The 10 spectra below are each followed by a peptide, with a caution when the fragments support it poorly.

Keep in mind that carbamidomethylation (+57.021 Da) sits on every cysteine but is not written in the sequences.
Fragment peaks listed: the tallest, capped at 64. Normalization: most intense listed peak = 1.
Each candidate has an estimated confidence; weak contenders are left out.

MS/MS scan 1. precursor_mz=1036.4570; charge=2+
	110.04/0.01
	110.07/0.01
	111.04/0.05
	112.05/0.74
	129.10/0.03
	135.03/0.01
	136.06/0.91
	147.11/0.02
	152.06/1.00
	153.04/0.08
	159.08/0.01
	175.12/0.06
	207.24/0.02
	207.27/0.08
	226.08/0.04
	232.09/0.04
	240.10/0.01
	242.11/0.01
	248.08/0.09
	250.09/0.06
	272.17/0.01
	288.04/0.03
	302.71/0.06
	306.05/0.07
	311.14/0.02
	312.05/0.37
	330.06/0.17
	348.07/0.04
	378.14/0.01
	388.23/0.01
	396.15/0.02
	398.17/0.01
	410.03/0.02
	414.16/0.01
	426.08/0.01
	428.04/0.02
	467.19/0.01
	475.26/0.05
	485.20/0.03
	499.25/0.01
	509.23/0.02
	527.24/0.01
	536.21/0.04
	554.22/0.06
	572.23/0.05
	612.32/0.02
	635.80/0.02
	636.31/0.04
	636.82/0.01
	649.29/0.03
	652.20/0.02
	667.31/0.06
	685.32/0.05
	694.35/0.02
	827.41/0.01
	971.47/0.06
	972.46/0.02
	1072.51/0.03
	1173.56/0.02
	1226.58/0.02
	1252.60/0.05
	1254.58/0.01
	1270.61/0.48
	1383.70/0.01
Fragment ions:
- 110.07: imm. H
- 159.08: b2
- 175.12: y1
- 242.11: b3-H3PO4
- 388.23: y3
- 475.26: y4
- 612.32: y5
- 635.80: y12²⁺
- 827.41: y7
- 971.47: y9
- 1072.51: y10
- 1173.56: y11
- 1252.60: y12-H2O
- 1270.61: y12
- 1383.70: y13
Proposed peptide: AST(ph)SSSSIPTTGSSQHSNVR at M+1
P(correct): 0.20
Runners-up: ASTS(ph)SSSIPTTGSSQHSNVR at M+1 0.20; ASTSSS(ph)SIPTTGSSQHSNVR at M+1 0.20; ASTSSSS(ph)IPTTGSSQHSNVR at M+1 0.15

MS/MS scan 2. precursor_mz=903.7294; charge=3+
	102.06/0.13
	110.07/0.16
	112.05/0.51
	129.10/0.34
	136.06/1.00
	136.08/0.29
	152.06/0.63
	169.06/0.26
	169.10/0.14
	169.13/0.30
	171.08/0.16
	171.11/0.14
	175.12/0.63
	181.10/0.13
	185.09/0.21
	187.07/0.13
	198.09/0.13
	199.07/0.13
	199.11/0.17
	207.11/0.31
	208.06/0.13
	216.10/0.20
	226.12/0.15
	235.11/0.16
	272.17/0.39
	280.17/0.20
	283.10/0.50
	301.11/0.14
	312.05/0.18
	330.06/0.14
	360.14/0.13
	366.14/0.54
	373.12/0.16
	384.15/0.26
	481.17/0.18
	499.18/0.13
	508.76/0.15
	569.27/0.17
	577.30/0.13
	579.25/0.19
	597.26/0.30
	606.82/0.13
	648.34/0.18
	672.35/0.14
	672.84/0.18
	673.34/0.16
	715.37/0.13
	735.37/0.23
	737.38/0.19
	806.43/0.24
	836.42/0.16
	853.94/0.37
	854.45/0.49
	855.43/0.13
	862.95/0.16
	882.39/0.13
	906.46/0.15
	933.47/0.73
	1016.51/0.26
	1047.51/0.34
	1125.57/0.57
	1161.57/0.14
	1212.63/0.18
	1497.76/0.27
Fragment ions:
- 102.06: a1
- 110.07: imm. H
- 169.06: b2-H2O
- 175.12: y1
- 187.07: b2
- 283.10: b3-H2O
- 301.11: b3
- 384.15: b4-H2O
- 499.18: b5-H2O
- 508.76: y10-H3PO4²⁺
- 577.30: y5
- 597.26: PSSTSH internal
- 606.82: y12-H3PO4²⁺
- 648.34: y6
- 735.37: y7
- 836.42: y8
- 933.47: y9
- 1016.51: y10-H3PO4
- 1047.51: y21-H3PO4²⁺
- 1212.63: y12-H3PO4
- 1497.76: y15-H3PO4
Proposed peptide: EGNTDPSSTSHPTSPVT(ph)PTSASSLDR at M+1
P(correct): 0.90
Molecular formula: C106H171N32O49P

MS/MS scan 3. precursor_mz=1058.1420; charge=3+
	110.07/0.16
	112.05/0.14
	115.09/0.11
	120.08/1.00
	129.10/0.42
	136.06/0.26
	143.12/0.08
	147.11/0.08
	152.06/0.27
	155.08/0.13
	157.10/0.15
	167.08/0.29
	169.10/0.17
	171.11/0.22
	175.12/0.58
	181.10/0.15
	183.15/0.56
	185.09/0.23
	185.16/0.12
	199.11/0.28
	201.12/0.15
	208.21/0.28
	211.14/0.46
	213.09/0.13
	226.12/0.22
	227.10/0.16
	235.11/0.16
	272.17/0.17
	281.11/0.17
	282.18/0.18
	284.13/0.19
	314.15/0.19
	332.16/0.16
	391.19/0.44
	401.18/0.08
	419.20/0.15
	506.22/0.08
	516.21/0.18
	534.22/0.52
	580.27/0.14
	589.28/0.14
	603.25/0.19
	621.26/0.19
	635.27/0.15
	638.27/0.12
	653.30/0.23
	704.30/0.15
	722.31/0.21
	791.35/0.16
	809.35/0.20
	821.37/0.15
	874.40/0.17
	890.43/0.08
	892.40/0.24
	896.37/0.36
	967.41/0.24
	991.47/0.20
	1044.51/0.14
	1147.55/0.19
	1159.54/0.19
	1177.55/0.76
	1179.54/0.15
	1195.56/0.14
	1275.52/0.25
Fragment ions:
- 120.08: imm. F
- 157.10: PS-CO internal
- 167.08: PS-H2O internal
- 171.11: a2
- 175.12: y1
- 181.10: b2-H2O
- 183.15: LP-CO internal
- 185.09: PS internal
- 199.11: b2
- 201.12: SL internal
- 211.14: LP internal
- 235.11: SF internal
- 282.18: PLA internal
- 314.15: PSF-H2O internal
- 332.16: PSF internal
- 391.19: y3
- 419.20: PSFS internal
- 506.22: y4
- 534.22: PSFSD internal
- 589.28: y11-H3PO4²⁺
- 635.27: b6
- 638.27: y11²⁺
- 653.30: y5
- 704.30: b7-H2O
- 722.31: b7
- 809.35: y7-H3PO4
- 821.37: b8
- 874.40: b9-H2O
- 892.40: b9
- 896.37: y8-H3PO4
- 967.41: y9-H3PO4
- 991.47: b10
- 1044.51: b11-H2O
- 1177.55: y11-H3PO4
- 1275.52: y11
Proposed peptide: TPSFSDSVAVATPSFSDSLPLASS(ph)SFDSER at M+1
P(correct): 0.55
Runners-up: TPSFSDSVAVATPSFSDSLPLASSS(ph)FDSER at M+1 0.30

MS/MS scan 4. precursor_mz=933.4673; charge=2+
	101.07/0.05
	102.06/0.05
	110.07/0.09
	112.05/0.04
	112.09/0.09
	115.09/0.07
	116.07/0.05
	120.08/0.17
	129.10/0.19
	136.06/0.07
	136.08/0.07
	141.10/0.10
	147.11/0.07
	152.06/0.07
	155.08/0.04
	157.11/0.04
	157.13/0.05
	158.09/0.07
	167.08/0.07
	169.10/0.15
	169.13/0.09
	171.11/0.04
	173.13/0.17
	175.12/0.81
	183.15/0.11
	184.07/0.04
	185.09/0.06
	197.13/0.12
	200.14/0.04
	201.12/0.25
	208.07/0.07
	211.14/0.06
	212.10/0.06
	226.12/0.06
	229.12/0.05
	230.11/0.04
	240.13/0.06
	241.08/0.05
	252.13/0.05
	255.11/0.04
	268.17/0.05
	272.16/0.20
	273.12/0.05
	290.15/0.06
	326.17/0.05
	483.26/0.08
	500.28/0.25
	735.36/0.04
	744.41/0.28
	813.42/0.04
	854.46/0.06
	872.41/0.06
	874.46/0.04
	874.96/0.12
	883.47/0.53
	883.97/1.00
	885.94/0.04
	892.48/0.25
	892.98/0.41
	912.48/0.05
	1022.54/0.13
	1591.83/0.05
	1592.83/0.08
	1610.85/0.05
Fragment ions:
- 112.09: imm. R-NH3
- 120.08: imm. F
- 157.11: y1-H2O
- 158.09: y1-NH3
- 173.13: a2
- 175.12: y1
- 201.12: b2
- 212.10: GGP internal
- 272.16: b3
- 273.12: y2-NH3
- 290.15: y2
- 326.17: PID internal
- 483.26: y4-NH3
- 500.28: y4
- 744.41: y6
- 813.42: y7-H3PO4
- 883.47: precursor-H3PO4²⁺
- 883.97: precursor-H3PO4²⁺ 13C
- 1022.54: b11-H3PO4
- 1591.83: b16-H3PO4
- 1592.83: b16-H3PO4 13C
Proposed peptide: SLALNSGGPRS(ph)PFPIDR at M+2
P(correct): 0.85
Runners-up: SLALNS(ph)GGPRSPFPIDR at M+2 0.05
Molecular formula: C78H127N24O27P

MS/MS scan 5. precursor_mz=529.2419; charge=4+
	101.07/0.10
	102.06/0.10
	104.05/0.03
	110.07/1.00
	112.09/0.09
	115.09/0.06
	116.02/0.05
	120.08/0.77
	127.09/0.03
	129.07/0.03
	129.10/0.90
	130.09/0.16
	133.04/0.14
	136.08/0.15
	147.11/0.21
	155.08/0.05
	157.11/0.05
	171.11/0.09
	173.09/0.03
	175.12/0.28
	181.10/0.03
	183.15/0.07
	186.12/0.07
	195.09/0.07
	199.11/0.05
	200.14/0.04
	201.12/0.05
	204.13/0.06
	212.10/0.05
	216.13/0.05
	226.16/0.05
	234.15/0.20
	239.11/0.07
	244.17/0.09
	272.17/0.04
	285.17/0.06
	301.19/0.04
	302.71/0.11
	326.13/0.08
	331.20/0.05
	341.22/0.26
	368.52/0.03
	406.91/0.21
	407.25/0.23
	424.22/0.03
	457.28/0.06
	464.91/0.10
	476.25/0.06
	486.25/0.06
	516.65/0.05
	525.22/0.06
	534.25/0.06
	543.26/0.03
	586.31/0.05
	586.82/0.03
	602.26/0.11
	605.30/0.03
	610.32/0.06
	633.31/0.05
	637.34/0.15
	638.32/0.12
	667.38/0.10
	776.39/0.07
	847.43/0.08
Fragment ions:
- 101.07: imm. Q
- 110.07: imm. H
- 112.09: imm. R-NH3
- 120.08: imm. F
- 129.10: y1-H2O
- 130.09: y1-NH3
- 136.08: imm. Y
- 147.11: y1
- 171.11: y3²⁺
- 226.16: y2-H2O
- 244.17: y2
- 285.17: b2
- 341.22: y3
- 667.38: y6
Proposed peptide: RQS(ph)THKYHT(ph)FPTQPPK at M+1
P(correct): 0.15
Runners-up: RQSTHKY(ph)HT(ph)FPTQPPK at M+1 0.10; RQS(ph)THKY(ph)HTFPTQPPK at M+1 0.05; RQST(ph)HKYHT(ph)FPTQPPK at M+1 0.05

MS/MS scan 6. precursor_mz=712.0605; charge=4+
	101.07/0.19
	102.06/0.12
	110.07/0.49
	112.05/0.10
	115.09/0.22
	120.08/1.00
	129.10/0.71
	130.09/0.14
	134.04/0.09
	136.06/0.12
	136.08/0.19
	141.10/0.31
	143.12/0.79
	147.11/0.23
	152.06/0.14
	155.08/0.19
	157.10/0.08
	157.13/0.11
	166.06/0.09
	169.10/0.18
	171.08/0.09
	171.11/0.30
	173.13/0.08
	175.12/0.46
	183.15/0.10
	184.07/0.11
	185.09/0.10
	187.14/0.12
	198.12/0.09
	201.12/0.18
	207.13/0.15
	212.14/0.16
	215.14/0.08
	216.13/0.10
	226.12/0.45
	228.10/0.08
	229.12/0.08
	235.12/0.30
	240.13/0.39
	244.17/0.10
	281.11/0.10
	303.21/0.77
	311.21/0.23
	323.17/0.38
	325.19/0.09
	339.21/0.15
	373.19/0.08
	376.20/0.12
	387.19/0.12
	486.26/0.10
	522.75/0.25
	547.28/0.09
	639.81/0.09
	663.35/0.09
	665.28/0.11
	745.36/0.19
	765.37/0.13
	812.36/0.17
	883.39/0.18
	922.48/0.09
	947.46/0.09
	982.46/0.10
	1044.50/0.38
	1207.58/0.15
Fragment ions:
- 101.07: imm. Q
- 102.06: imm. E
- 110.07: imm. H
- 120.08: imm. F
- 129.10: GV-CO internal
- 143.12: a2
- 155.08: PG internal
- 157.10: GV internal
- 171.11: b2
- 175.12: y1
- 198.12: SK-H2O internal
- 201.12: EV-CO internal
- 216.13: SK internal
- 229.12: EV internal
- 235.12: PH internal
- 240.13: b3-H3PO4
- 303.21: y2
- 339.21: b4-H3PO4
- 522.75: y9²⁺
- 547.28: y4
- 639.81: y11²⁺
- 947.46: y8
- 1044.50: y9
Proposed peptide: GLS(ph)VFSKQS(ph)EDEVPHPGVEDEDKR at M+1
P(correct): 0.45
Runners-up: GLS(ph)VFS(ph)KQSEDEVPHPGVEDEDKR at M+1 0.25; GLSVFS(ph)KQS(ph)EDEVPHPGVEDEDKR at M+1 0.15

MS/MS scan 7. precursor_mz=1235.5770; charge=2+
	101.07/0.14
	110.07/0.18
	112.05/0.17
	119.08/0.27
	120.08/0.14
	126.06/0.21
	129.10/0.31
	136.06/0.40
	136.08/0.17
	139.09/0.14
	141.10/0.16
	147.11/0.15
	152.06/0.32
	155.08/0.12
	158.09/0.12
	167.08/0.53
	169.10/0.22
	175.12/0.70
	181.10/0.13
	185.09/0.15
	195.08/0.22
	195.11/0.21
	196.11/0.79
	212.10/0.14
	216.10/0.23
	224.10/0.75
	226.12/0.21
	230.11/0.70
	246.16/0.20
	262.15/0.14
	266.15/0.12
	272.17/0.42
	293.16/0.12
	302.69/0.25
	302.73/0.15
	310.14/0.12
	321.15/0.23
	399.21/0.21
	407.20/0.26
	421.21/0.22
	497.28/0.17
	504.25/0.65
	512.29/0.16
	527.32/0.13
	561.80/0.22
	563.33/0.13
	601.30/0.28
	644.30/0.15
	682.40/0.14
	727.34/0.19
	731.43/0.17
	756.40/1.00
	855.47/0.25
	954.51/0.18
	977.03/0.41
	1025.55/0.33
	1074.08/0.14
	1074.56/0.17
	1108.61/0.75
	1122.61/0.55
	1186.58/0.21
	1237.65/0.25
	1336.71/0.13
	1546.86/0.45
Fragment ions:
- 158.09: y1-NH3
- 175.12: y1
- 212.10: PGG internal
- 224.10: b3-H3PO4
- 246.16: y2
- 321.15: b4-H3PO4
- 421.21: PPPE internal
- 644.30: b7-H3PO4
- 756.40: y8
- 855.47: y9
- 977.03: y20-H3PO4²⁺
- 1025.55: y21-H3PO4²⁺
- 1074.08: y22-H3PO4²⁺
- 1108.61: y12
- 1237.65: y13
- 1336.71: y14
- 1546.86: y16
Proposed peptide: GS(ph)PPPPET(ph)PIVEPGVVPGGGIEAR at M+1
P(correct): 0.99
Molecular formula: C103H167N27O39P2

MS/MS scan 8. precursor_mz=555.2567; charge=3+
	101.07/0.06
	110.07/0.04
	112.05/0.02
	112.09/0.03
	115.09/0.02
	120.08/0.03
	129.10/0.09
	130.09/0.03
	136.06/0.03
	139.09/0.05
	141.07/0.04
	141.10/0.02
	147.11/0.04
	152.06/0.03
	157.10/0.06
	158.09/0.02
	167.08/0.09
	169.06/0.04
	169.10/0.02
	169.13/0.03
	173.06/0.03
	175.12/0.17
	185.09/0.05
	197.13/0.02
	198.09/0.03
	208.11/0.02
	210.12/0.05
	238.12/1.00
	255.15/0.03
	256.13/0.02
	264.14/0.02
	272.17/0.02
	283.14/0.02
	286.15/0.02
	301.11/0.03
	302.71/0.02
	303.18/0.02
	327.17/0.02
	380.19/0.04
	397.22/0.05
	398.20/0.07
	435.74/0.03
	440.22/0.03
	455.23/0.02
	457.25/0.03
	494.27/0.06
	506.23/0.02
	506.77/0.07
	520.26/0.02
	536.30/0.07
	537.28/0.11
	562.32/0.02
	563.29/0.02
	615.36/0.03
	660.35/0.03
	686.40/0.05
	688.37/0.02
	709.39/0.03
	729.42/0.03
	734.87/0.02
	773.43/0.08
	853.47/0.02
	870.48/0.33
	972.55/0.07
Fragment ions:
- 101.07: imm. Q
- 112.09: imm. R-NH3
- 120.08: imm. F
- 157.10: a2
- 158.09: y1-NH3
- 167.08: b2-H2O
- 175.12: y1
- 185.09: b2
- 210.12: y3²⁺
- 255.15: y2-NH3
- 272.17: y2
- 563.29: y5
- 660.35: y6
- 734.87: y14-H3PO4²⁺
Proposed peptide: PSSRPQS(ph)PSPSGFPR
P(correct): 0.55
Runners-up: PSSRPQSPS(ph)PSGFPR 0.40

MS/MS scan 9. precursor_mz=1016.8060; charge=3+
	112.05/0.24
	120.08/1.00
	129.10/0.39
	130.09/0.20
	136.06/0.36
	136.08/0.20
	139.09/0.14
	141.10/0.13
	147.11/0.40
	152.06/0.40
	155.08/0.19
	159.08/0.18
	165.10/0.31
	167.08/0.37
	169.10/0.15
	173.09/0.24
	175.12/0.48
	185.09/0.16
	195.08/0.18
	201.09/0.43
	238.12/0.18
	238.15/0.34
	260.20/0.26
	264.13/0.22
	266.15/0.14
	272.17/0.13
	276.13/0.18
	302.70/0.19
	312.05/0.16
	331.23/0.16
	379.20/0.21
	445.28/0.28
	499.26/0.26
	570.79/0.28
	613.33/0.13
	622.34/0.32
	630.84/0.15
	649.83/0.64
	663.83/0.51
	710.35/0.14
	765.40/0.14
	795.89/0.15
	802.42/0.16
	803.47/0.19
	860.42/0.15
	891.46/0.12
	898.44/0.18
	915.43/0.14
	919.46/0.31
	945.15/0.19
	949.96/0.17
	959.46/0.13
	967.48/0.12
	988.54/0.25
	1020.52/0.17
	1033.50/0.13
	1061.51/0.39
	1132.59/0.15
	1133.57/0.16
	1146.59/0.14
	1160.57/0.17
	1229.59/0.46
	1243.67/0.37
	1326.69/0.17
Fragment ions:
- 129.10: y1-H2O
- 130.09: y1-NH3
- 136.08: imm. Y
- 147.11: y1
- 159.08: b2
- 238.12: b3-H2O
- 260.20: y2
- 331.23: y3
- 445.28: y4
- 499.26: b5
- 613.33: y13-H2O²⁺
- 622.34: y13²⁺
- 663.83: b13-H3PO4²⁺
- 803.47: y8
- 860.42: y17²⁺
- 898.44: b9
- 988.54: y10
- 1033.50: a10
- 1061.51: b10
- 1160.57: b11
- 1229.59: b12-H3PO4
- 1243.67: y13
- 1326.69: y14-H3PO4
Proposed peptide: ASPSRPNSTYVS(ph)PPTT(ph)PGTGQSSAINALK at M+2
P(correct): 0.90
Runners-up: ASPSRPNSTYVS(ph)PPT(ph)TPGTGQSSAINALK at M+2 0.10
Molecular formula: C123H202N36O50P2

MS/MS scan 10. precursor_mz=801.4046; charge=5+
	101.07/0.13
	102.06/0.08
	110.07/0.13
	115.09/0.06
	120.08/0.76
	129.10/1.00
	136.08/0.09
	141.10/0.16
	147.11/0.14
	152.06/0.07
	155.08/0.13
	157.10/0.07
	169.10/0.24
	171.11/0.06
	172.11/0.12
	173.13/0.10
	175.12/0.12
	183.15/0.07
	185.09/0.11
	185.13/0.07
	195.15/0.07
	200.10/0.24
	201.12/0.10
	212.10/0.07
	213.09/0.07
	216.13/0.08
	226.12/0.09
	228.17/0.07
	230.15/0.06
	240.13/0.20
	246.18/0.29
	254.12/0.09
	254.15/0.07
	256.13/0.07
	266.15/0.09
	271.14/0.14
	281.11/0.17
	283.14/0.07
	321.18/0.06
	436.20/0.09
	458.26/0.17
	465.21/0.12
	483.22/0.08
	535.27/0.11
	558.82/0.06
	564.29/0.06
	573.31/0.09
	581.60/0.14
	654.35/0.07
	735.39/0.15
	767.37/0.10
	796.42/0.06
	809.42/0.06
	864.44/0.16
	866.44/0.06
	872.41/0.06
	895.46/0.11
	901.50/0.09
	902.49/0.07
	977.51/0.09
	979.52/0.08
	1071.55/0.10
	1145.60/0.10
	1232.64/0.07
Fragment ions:
- 101.07: a1
- 102.06: imm. E
- 129.10: y1-H2O
- 147.11: y1
- 172.11: a2
- 200.10: b2
- 228.17: y2-H2O
- 246.18: y2
- 254.12: b3-NH3
- 256.13: SPA internal
- 266.15: PAP internal
- 271.14: b3
- 458.26: y4
- 483.22: b5-NH3
- 558.82: y10²⁺
- 767.37: b8-H2O
- 796.42: y15²⁺
- 866.44: b9-H2O
- 895.46: y17²⁺
- 901.50: y8
- 979.52: y19²⁺
Proposed peptide: QAAQTVADVKS(ph)PVQQTKPSPAPTSTTADSKVESKPDVK at M+1
P(correct): 0.65
Runners-up: QAAQTVADVKSPVQQT(ph)KPSPAPTSTTADSKVESKPDVK at M+1 0.10

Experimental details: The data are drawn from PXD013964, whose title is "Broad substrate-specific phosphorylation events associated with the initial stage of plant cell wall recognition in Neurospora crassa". The material is from Neurospora crassa. Proteolysis: trypsin. Analysis was carried out on Q Exactive.